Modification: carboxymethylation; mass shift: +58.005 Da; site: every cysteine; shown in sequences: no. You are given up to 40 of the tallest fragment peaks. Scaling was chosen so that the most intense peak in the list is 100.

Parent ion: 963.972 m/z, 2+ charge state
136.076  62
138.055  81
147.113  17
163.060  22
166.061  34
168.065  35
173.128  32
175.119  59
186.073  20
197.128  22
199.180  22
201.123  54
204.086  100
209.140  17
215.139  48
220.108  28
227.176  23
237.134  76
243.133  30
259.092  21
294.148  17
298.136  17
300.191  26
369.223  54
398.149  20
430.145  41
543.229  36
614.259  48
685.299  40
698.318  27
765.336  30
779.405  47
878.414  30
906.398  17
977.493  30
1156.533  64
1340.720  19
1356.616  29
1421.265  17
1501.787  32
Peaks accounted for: y1 +K 147.113 | y6 698.318 | y10 1156.533 | y12 +AE 1356.616 | b2 +SL 201.123 | b3 +V 300.191 | a2 173.128
Candidate sequences:
#1 SLVASLAEPDFVMTDFGK (0.90)
Mods: none | Chemical formula: C87H135N19O28S | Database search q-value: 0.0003 | Precursor neutral mass: 1925.929 Da | Order not shown by the fragments: S1-L2, A4-L6, A7-E8, P9-V12, M13-G17

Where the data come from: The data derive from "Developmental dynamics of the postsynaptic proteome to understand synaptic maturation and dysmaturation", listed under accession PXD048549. The study's record names Callithrix jacchus and Mus musculus. Peptides were produced with trypsin as the protease. MS2 spectra: HCD, acquired on Q Exactive HF-X.